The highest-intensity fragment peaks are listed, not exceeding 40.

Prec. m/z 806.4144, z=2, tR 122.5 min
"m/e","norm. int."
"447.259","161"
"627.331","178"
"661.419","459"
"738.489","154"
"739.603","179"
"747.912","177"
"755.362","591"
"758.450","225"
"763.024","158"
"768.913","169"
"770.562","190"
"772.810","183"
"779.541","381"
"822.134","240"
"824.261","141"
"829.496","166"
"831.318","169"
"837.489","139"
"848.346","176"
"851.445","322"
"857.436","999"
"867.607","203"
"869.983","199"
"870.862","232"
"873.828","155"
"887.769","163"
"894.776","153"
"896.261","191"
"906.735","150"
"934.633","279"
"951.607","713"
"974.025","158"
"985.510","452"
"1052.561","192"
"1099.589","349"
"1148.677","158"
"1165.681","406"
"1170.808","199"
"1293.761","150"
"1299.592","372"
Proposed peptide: NVVEANQPVTIQNW
How sure: 55%
Other contenders: something else (45%)
Precursor neutral mass: 1610.814 Da
Interpreted peaks: b6 627.331; b7 755.362; y7 857.436; y8 985.510; b10 1052.561; y9 1099.589; y11 1299.592

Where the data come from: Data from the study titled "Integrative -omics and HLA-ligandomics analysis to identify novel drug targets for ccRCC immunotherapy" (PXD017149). The analysed material came from Homo sapiens. Sample details: material: tumor tissue; clinical group: clear cell renal cell carcinoma; extract: HLA class II peptides (Tü39 and L243 immunoprecipitation). Enzyme field: none; sample not digested. Spectra from LTQ Orbitrap, fragmentation method CID.